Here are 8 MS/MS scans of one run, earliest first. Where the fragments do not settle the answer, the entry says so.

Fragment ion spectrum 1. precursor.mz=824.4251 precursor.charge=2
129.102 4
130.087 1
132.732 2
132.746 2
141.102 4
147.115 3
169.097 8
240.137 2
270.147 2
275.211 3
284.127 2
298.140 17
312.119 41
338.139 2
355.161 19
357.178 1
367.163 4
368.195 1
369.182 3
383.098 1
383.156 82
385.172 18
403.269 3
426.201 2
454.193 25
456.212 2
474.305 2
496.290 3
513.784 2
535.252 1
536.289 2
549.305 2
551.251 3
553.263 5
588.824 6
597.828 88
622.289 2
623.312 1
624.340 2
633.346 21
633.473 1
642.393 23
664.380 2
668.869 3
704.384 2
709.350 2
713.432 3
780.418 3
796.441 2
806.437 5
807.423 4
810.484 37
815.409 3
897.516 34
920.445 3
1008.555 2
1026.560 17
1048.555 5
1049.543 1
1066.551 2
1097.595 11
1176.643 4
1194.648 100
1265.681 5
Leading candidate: no peptide assigned

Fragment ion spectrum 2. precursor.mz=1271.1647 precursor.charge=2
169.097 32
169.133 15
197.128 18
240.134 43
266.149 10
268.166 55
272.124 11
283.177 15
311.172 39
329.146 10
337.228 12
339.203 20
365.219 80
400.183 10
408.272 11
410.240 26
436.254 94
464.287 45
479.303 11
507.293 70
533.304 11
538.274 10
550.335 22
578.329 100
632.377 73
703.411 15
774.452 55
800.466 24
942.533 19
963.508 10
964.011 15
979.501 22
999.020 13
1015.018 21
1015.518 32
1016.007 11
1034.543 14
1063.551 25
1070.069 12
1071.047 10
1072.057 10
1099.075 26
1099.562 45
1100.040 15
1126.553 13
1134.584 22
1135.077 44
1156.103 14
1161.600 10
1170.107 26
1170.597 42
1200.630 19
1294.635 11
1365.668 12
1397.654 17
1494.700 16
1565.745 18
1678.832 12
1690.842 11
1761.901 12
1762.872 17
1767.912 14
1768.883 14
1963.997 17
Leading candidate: none found

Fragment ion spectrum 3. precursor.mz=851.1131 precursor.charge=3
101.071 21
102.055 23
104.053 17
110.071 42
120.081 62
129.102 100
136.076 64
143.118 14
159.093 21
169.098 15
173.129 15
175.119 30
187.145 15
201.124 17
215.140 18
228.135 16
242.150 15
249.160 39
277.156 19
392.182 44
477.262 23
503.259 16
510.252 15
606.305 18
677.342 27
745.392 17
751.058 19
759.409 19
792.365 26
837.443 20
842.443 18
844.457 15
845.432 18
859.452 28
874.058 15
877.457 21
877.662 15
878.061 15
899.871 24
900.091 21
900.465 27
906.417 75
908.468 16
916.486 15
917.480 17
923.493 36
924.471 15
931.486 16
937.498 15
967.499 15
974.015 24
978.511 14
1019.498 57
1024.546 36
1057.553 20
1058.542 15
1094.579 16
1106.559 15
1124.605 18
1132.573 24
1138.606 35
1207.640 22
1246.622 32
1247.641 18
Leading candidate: no reliable match

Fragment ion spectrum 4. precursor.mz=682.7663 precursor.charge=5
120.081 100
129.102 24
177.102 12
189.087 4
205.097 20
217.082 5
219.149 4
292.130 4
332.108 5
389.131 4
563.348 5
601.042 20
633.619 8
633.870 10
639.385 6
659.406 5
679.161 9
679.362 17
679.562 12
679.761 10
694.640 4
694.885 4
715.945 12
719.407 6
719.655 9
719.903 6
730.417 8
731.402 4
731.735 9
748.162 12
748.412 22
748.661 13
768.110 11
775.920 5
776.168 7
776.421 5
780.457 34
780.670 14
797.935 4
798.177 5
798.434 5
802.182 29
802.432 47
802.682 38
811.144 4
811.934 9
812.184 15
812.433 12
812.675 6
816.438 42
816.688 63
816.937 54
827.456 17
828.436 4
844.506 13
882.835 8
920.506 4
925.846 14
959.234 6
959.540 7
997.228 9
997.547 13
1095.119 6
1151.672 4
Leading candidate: none found

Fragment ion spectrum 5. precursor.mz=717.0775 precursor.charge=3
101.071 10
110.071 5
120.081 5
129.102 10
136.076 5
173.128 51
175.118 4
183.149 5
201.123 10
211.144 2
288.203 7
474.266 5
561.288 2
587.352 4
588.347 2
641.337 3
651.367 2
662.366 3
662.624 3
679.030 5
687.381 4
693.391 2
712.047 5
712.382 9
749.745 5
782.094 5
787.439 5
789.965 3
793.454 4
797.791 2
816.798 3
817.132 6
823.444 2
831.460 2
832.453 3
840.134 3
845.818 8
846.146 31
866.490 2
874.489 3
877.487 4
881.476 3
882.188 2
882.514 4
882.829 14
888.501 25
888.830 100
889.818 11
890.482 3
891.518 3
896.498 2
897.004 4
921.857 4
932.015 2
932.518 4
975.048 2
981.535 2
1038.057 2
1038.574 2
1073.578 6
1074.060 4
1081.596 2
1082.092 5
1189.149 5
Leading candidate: unassigned

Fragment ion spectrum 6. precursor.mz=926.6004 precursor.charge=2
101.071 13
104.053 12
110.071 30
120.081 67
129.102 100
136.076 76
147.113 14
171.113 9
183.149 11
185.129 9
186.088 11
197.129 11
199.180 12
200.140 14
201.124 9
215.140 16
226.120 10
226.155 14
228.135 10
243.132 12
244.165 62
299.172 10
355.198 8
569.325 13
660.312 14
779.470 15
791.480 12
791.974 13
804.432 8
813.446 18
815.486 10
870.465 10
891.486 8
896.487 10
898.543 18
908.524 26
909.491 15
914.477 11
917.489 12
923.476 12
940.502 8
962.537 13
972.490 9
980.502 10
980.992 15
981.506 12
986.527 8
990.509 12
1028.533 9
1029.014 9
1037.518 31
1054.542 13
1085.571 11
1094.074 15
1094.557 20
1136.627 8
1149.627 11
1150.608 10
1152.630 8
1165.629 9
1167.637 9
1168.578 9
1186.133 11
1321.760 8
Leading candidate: no reliable match

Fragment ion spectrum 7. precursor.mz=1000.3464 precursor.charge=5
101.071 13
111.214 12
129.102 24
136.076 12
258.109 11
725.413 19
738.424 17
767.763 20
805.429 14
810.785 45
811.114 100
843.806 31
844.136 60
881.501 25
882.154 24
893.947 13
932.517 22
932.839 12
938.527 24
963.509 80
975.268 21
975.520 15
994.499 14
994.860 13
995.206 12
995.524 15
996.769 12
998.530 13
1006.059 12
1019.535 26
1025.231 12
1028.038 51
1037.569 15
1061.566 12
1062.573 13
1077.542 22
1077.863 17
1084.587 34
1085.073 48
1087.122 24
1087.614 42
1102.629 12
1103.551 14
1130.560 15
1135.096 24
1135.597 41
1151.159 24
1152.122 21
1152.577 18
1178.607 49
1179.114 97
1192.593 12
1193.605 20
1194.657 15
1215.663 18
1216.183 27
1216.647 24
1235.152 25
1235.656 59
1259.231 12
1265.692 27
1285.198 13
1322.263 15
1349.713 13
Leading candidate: no confident match

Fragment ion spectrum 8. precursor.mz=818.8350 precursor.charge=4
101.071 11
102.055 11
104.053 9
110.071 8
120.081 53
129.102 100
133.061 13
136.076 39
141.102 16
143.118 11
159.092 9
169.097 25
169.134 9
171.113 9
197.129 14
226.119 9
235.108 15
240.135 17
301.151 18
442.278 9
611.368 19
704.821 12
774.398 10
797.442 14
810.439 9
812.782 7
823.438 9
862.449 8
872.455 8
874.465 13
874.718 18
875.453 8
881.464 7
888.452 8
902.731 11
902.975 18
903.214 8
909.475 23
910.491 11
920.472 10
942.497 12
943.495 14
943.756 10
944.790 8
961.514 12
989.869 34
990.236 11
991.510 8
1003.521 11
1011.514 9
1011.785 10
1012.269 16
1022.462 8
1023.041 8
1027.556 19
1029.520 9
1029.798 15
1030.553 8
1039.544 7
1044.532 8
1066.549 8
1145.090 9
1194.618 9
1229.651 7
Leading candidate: unknown

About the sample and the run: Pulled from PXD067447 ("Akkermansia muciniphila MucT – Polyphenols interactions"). Origin (species): Akkermansia muciniphila ATCC BAA-835. Experimental condition: strain: MucT (ATCC BAA-835); material: cells; medium: basal medium; treatment: vehicle control; time: 21 h. Digestion of the proteins employed trypsin. The mass spectrometer used was Orbitrap Exploris 480, with HCD as the fragmentation method.